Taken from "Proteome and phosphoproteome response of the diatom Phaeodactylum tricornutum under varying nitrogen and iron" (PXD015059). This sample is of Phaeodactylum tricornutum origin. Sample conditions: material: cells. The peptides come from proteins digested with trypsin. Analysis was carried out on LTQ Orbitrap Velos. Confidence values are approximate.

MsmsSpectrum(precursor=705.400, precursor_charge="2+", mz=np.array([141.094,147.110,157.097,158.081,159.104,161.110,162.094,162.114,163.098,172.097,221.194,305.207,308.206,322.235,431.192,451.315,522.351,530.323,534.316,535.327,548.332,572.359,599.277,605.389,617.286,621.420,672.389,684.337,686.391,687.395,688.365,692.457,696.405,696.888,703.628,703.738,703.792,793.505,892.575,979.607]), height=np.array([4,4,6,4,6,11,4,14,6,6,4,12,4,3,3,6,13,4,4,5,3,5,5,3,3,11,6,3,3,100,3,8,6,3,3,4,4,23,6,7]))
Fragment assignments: 431.192 [b4], 451.315 [y1], 522.351 [y2], 599.277 [b6-H2O], 617.286 [b6], 621.420 [y3], 692.457 [y4], 696.888 [precursor-NH3++], 793.505 [y5], 892.575 [y6], 979.607 [y7]
Proposed sequence: SNTQSVTAVAK(+304.21) 0.99
Modifications: an iTRAQ 8-plex tag on K11 | Formula: C52[13C]7H104N17[15N]O21 | Calculated monoisotopic mass: 1408.7829 Da | Bond coverage: 7 of 10 | From protein: Large ribosomal subunit protein uL22c (rpl22, A0T0I4) | Organism: Phaeodactylum tricornutum | Residues whose order the peaks leave open: S1-Q4